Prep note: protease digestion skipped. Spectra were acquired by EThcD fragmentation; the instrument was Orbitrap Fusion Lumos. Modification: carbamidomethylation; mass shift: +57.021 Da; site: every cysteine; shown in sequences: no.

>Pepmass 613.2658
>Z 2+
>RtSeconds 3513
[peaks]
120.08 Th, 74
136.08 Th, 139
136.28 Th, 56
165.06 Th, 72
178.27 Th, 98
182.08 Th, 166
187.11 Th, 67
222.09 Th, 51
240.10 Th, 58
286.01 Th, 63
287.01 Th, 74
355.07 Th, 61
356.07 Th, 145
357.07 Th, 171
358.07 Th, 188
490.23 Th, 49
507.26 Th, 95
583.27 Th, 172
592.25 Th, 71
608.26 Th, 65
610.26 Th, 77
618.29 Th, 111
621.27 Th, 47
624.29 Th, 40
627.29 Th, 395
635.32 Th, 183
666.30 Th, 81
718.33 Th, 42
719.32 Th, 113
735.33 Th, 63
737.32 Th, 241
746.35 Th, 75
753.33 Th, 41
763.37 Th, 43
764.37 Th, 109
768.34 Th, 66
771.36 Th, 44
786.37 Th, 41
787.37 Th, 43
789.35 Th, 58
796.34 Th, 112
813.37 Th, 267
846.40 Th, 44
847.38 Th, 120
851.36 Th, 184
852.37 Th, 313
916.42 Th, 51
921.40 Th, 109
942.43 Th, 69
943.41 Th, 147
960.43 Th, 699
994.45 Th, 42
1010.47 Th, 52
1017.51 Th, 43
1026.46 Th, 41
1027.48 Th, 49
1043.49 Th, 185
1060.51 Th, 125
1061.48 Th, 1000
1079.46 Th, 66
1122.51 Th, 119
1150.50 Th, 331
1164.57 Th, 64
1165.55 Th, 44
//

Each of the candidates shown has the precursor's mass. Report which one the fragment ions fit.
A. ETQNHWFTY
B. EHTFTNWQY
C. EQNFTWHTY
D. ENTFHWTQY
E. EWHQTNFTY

Answer: A
Matched fragment ions of the b, y, c and z series: 12 for A, 4 for B, 4 for C, 2 for D and 6 for E.

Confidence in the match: 99%
Marked peaks:
  120.08 imm F
  136.08 imm Y
  182.08 y1
  490.23 c4
  592.25 b5-18
  610.26 b5
  627.29 c5
  735.33 y5-18
  737.32 z5
  753.33 y5
  768.34 a6
  796.34 b6
  813.37 c6
  851.36 z6
  852.37 z6+1
  943.41 b7
  960.43 c7
  1061.48 c8
  1079.46 y8-17